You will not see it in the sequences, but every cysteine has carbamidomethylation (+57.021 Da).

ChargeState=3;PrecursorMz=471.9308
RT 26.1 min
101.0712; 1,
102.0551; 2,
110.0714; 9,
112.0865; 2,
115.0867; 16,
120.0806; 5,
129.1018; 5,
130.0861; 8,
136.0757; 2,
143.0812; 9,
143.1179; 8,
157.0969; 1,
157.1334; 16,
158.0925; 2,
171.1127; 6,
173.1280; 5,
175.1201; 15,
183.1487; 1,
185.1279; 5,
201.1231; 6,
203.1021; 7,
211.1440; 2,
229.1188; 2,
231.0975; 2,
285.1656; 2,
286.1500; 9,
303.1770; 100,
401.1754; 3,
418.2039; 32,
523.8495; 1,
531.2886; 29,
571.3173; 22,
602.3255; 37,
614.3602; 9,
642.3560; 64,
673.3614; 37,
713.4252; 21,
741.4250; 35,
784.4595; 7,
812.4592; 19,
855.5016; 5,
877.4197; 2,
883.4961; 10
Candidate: ALRTEAVAAIDQR - 99%
PTMs: none | Formula: C59H104N20O20 | Mass error: -2.1 ppm | Share of listed intensity explained: 91% | Bonds covered: 9 of 12 | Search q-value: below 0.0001 | Residues whose order the peaks leave open: A1-L2, R3-E5
Annotated peaks:
- imm. Q, 101.0712
- imm. E, 102.0551
- imm. R-NH3, 112.0865
- internal-AA-CO, 115.0867
- internal-AA, 143.0812
- internal-AV-CO, 143.1179
- a2, 157.1334
- y1-NH3, 158.0925
- internal-AV, 171.1127
- y1, 175.1201
- b2, 185.1279
- internal-ID-CO, 201.1231
- internal-TE-CO, 203.1021
- internal-ID, 229.1188
- internal-TE, 231.0975
- y2-H2O, 285.1656
- y2-NH3, 286.1500
- y2, 303.1770
- y3-NH3, 401.1754
- y3, 418.2039
- y4, 531.2886
- b5, 571.3173
- y5, 602.3255
- a6, 614.3602
- b6, 642.3560
- y6, 673.3614
- a7, 713.4252
- b7, 741.4250
- b8, 812.4592
- a9, 855.5016
- b9, 883.4961

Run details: This sample is of Microbacterium sp. origin. Experimental condition: strain: HG3. The proteins had been digested by trypsin. For these measurements the instrument was Q Exactive HF.